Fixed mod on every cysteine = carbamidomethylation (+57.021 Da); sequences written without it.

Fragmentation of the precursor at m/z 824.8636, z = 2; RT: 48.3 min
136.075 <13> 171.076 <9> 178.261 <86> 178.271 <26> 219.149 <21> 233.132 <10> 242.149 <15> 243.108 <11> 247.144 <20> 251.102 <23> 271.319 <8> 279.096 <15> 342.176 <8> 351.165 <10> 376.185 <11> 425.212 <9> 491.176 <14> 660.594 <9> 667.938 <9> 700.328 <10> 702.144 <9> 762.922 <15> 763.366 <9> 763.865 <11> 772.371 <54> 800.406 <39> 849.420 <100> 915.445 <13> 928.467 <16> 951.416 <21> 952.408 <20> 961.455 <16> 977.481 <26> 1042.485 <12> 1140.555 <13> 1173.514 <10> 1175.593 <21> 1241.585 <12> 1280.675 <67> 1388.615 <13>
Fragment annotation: {"849.42": "y7", "425.21": "y7(2+)", "977.48": "y8 +Q", "1241.59": "y10 +TY", "279.10": "b2 +DY", "491.18": "b4-H2O", "251.10": "a2", "136.08": "Imm-Y"}
Peptide candidates:
  DYETYQPFQNSTR (good, 90%)
Mods: none; Chemical formula: C72H101N19O26; Monoisotopic mass: 1647.7165 Da; Mass error: -2.3 ppm; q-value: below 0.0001; From protein: Catenin delta 2 (CTNND2, A0A096NEE3); Protein positions: 1179-1191; Measured neutral mass: 1647.713 Da; Residues the ladder does not order: D1-Y2, T4-Y5, P7-R13

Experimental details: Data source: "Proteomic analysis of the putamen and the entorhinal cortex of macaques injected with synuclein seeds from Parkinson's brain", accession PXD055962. Conditions of this sample: organism: Papio (baboon). Proteins were subjected to digestion with trypsin. Data were collected with HCD fragmentation on Orbitrap Fusion Lumos.